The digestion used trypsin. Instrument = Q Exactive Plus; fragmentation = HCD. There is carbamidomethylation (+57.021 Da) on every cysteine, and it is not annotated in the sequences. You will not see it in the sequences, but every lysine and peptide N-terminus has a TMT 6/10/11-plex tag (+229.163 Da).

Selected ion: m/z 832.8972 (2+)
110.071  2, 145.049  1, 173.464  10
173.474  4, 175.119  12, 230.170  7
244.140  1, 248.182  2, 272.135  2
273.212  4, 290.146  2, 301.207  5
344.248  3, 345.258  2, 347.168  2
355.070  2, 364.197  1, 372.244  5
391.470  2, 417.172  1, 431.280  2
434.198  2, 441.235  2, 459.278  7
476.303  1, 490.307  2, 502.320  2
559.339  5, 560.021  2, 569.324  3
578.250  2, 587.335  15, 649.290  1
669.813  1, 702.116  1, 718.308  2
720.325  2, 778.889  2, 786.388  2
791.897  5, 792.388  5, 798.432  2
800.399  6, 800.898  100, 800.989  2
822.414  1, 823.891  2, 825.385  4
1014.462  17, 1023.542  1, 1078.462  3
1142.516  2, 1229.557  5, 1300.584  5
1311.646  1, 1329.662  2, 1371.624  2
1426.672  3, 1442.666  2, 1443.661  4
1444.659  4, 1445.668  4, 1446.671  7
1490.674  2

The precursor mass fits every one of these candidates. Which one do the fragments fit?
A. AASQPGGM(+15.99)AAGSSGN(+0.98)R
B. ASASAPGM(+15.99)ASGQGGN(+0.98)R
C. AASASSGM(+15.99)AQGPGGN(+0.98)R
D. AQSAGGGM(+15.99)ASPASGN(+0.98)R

A = AASQPGGM(+15.99)AAGSSGN(+0.98)R.

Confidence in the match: secure, 98%
Ions assigned:
- 175.119: y1
- 290.146: y2
- 347.168: y3
- 434.198: y4
- 578.250: y6
- 649.290: y7
- 720.325: y8
- 1078.462: y12
- 301.207: b1
- 372.244: b2
- 459.278: b3
- 587.335: b4
- 798.432: b7
- 1490.674: b15
- 272.135: y2-H2O
- 417.172: y4-NH3
- 1014.462: y12-CH4SO
- 1142.516: y13-CH4SO
- 1229.557: y14-CH4SO
- 1300.584: y15-CH4SO
- 569.324: b4-H2O
- 1023.542: b10-CH4SO
- 1311.646: b14-CH4SO
- 1426.672: b15-CH4SO
- 273.212: a1
- 344.248: a2
- 431.280: a3
- 559.339: a4
- 800.898: precursor-CH4SO^2
- 823.891: precursor-H2O^2
- 230.170: cleaved tag